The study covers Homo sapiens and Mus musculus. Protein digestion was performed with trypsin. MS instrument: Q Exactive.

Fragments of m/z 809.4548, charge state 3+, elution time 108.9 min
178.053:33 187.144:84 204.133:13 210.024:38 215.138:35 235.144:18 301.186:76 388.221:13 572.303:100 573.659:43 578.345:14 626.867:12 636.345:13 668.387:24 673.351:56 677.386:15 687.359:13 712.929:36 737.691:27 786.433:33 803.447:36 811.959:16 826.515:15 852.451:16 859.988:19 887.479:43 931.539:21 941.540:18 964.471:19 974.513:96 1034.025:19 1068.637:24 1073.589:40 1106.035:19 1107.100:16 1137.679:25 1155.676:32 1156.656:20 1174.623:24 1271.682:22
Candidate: TLLDRVKLESPTVSTLTPSSPGK - firm
Calculated mass: 2425.3428 Da
Precursor mass error: -0.1 ppm
Backbone bonds with an ion: 14 of 22
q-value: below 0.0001
Protein: Pyrroline-5-carboxylate reductase 2 (PYCR2, Q96C36)
Protein positions: 285-307
Taxon: Homo sapiens
Neutral mass: 2425.343 Da
Identified fragments: 187.14 a(2), 204.13 y(2), 215.14 b(2), 301.19 y(3), 388.22 y(4), 572.30 y(6), 578.35 b(10)^2, 626.87 b(11)^2, 636.35 y(13)^2, 668.39 b(12)-18^2, 673.35 y(7), 677.39 b(12)^2, 786.43 y(8), 803.45 precursor-18^3, 811.96 b(15)-18^2, 826.52 b(7), 887.48 y(9), 974.51 y(10), 1068.64 b(9), 1073.59 y(11), 1155.68 b(10), 1174.62 y(12), 1271.68 y(13)